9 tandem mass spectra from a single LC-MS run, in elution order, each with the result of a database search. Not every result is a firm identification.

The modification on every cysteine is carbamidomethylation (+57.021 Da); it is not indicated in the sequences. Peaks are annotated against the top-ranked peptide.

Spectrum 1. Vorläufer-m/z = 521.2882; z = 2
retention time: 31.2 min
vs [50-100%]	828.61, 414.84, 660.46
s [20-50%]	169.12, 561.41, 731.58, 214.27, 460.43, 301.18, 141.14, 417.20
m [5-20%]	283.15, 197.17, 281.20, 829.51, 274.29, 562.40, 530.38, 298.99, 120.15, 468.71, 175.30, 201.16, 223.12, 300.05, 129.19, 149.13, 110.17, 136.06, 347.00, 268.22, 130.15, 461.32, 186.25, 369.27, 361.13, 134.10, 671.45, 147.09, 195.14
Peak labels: 175.30 = y1; 274.29 = y2; 460.43 = y4; 561.41 = y5; 660.46 = y6; 731.58 = y7; 828.61 = y8; 414.84 = y8^2; 214.27 = b2; 197.17 = b2-NH3; 186.25 = a2; 461.32 = y4+i; 562.40 = y5+i; 829.51 = y8+i
Ranking:
- VNPAVTGEVR - confident, 99%

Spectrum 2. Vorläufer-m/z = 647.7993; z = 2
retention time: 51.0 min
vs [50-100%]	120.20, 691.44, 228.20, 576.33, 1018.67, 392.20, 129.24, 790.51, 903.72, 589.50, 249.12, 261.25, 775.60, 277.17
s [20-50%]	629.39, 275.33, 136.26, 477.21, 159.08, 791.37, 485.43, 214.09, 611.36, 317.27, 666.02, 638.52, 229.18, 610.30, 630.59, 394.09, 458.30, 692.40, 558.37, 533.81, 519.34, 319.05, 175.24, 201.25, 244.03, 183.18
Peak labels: 175.24 = y1; 519.34 = y4; 576.33 = y5; 691.44 = y6; 790.51 = y7; 903.72 = y8; 1018.67 = y9; 277.17 = b2; 392.20 = b3; 558.37 = y5-H2O; 249.12 = a2; 692.40 = y6+i; 791.37 = y7+i
Ranking:
- FEDLVDGESQR - confident, 99%

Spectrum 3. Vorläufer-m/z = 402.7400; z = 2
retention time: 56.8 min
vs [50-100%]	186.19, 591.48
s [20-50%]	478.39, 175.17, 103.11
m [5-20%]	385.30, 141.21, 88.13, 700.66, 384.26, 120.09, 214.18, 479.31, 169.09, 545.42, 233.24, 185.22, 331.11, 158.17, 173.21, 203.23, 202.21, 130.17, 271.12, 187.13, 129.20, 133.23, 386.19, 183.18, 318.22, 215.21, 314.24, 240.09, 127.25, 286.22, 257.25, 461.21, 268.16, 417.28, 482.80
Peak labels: 175.17 = y1; 331.11 = y3; 478.39 = y4; 591.48 = y5; 214.18 = b2; 158.17 = y1-NH3; 257.25 = y2-NH3; 314.24 = y3-NH3; 461.21 = y4-NH3; 186.19 = a2; 120.09 = Imm-F; 479.31 = y4+i
Ranking:
- NVLFGVR - fairly confident, 95%

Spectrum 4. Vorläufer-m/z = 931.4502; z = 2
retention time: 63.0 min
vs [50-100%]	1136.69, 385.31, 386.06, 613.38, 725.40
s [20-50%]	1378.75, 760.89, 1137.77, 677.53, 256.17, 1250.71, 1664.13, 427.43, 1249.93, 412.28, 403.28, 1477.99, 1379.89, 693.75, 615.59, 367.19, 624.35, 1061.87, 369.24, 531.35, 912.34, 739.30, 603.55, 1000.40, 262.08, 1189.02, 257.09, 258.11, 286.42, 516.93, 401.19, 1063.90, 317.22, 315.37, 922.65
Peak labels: 403.28 = y3; 1136.69 = y11; 1249.93 = y12; 1378.75 = y13; 1477.99 = y14; 739.30 = y14^2; 1664.13 = y15; 385.31 = b3; 613.38 = b5; 531.35 = y10-H2O^2; 367.19 = b3-H2O; 922.65 = precursor-H2O^2; 1137.77 = y11+i; 1379.89 = y13+i
Ranking:
- TPWVELGSSDTANTQQK - fairly confident, 90%

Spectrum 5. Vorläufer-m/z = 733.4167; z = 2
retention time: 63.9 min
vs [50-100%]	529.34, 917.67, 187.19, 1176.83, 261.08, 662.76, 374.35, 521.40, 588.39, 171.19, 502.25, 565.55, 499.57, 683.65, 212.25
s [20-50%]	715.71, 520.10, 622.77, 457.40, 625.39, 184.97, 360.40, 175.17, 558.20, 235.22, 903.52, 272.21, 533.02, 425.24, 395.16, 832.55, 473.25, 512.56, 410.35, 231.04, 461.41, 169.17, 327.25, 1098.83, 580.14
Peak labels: 410.35 = b4; 903.52 = b9; 1176.83 = b12
Ranking:
- KPLAVTPVPSGEGTL - tentative, 60%

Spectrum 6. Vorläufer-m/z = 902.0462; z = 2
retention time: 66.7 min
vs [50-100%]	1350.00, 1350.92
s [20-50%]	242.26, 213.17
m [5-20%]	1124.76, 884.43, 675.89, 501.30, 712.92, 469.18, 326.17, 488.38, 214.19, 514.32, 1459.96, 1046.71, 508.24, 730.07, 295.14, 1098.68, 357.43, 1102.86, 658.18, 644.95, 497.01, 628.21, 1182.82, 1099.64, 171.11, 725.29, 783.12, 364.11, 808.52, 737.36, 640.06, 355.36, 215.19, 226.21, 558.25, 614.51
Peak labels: 514.32 = y11^2; 1124.76 = y12; 1350.00 = y15; 213.17 = b2; 326.17 = b3; 1459.96 = y16-H2O; 1350.92 = y15+i
Ranking:
- VLLKPAGPGTGVIAGTVPR - fairly confident, 90%

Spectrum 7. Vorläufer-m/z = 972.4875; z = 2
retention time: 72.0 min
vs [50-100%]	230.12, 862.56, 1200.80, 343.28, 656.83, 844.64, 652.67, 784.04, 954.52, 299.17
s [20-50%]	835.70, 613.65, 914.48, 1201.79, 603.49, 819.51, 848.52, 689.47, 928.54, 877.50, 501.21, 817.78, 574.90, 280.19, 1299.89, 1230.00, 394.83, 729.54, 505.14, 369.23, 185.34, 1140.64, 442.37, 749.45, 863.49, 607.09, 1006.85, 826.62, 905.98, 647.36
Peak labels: 603.49 = y5; 844.64 = y7; 1200.80 = y10; 1299.89 = y11; 1201.79 = y10+i
Ranking:
- GSVGQESVNIELQEGELR - tentative, 60%

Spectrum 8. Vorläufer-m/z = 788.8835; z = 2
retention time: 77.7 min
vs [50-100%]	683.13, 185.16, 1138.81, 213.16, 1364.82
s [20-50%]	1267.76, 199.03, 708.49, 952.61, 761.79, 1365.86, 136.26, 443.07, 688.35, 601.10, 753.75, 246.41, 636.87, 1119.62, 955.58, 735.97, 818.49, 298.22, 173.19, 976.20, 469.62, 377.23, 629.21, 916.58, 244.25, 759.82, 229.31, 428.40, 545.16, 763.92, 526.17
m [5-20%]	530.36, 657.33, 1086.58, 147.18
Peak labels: 147.18 = y1; 246.41 = y2; 708.49 = y6; 952.61 = y8; 1138.81 = y10; 1267.76 = y11; 1364.82 = y12; 683.13 = y12^2; 213.16 = b2; 229.31 = y2-NH3; 1365.86 = y12+i
Ranking:
- VIPEGEMLSMEDVK - confident, 99%

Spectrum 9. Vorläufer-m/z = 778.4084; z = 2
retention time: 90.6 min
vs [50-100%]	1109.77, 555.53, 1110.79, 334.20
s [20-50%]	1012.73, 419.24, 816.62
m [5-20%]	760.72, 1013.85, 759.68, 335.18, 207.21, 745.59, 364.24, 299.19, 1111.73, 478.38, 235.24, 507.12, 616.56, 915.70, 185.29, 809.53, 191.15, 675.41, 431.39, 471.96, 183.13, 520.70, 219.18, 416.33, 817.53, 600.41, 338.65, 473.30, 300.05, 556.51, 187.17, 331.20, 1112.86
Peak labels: 416.33 = y4; 616.56 = y6; 745.59 = y7; 816.62 = y8; 915.70 = y9; 1012.73 = y10; 507.12 = y10^2; 1109.77 = y11; 555.53 = y11^2; 219.18 = b2; 334.20 = b3; 191.15 = a2; 817.53 = y8+i; 1013.85 = y10+i; 1110.79 = y11+i
Ranking:
- FADLPPVAEAEALGR - confident, 99%

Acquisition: Digestion of the proteins employed trypsin. Fragmentation | HCD. The fragment scans are low resolution (about ±0.5 m/z).